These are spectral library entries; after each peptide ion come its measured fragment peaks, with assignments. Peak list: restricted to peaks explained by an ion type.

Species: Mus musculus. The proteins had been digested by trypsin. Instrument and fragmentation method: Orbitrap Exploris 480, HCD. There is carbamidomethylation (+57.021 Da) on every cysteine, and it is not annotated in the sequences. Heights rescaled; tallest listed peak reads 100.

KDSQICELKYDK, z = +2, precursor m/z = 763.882
129.102=100 y1-H2O; 130.086=10 y1-NH3
147.113=36 y1; 226.119=19 b2-H2O
244.129=31 b2; 262.140=38 y2
425.204=66 y3; 442.191=9 b4-NH3
459.219=9 b4; 544.307=13 a5
553.299=19 y4; 555.280=9 b5-NH3
572.304=19 b5; 633.315=17 b10++
642.317=18 y10++; 666.383=16 y5
690.831=40 b11++; 691.329=46 b11++ iso1
699.833=55 y11++; 754.877=66 prec-H2O++
755.370=91 prec-NH3++; 861.380=15 b7
955.455=56 y7; 974.458=40 b8
1068.540=21 y8; 1102.551=32 b9
1265.626=18 b10; 1283.642=39 y10
1380.654=22 b11; 1398.651=41 y11
Confidence: very strong, 99%

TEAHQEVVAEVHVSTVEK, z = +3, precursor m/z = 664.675
110.071=88 immonium H; 129.102=100 y1-H2O
130.087=36 y1-NH3; 147.113=85 y1
231.099=37 b2; 258.146=24 y2-H2O
276.158=27 y2; 400.219=73 y7++
439.195=24 b4; 449.757=32 y8++
563.296=62 y5; 564.299=68 y15+++
587.981=68 y16+++; 599.325=26 y11++
658.678=32 prec-H2O+++; 662.380=82 y6
696.299=24 b6; 713.384=20 y13++
715.371=30 b13++; 758.884=19 b14++
777.415=29 y14++; 795.368=59 b7
799.436=92 y7; 800.893=22 b15-NH3++
845.953=35 y15++; 850.436=23 b16-NH3++
881.466=33 y16++; 894.445=47 b8
898.498=23 y8; 923.453=38 b17++
965.481=28 b9; 1094.507=56 b10
1098.587=36 y10; 1193.594=28 b11
Confidence: very strong, 99%

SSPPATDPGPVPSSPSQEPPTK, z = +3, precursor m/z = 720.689
129.102=9 y1-H2O; 147.077=5 a2
157.097=6 internal-SP-CO; 167.081=10 internal-SP-H2O
175.071=6 b2; 185.092=17 internal-SP
254.113=35 b3-H2O; 266.149=6 internal-PPA
272.125=13 b3; 345.211=8 y3
351.202=10 internal-PGPV; 442.261=46 y4
476.741=15 y9-H2O++; 541.260=12 b6
568.785=6 y11-H2O++; 569.265=6 y11-NH3++
571.306=9 y5; 577.789=87 y11++
636.299=57 internal-PSQEPP; 656.283=9 b7
699.360=7 y6; 752.889=15 y15++
786.393=14 y7; 792.357=7 b9-H2O
810.364=41 b9; 883.453=59 y8
970.478=27 y9; 993.492=6 y20++
1006.478=24 b11; 1057.517=21 y10
1137.553=8 y11-NH3; 1154.571=100 y11
Confidence: very strong, 99%

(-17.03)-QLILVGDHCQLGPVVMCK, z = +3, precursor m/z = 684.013
110.071=30 immonium H; 129.102=33 y1-H2O
133.044=12 immonium C(cam); 147.113=22 y1
197.128=13 a2; 199.181=60 internal-LI-CO
227.175=22 internal-LI; 307.144=35 y2
310.116=17 internal-GDH; 310.213=21 a3
338.209=81 b3; 367.189=15 y6++
423.296=28 a4; 438.183=46 y3
451.292=50 b4; 537.250=24 y4
664.817=27 y11++; 733.372=28 y6
750.844=100 y13++; 790.390=60 y7
800.374=78 y14++; 856.923=42 y15++
857.429=50 y15++ iso1; 903.473=19 y8
Confidence: very strong, 99%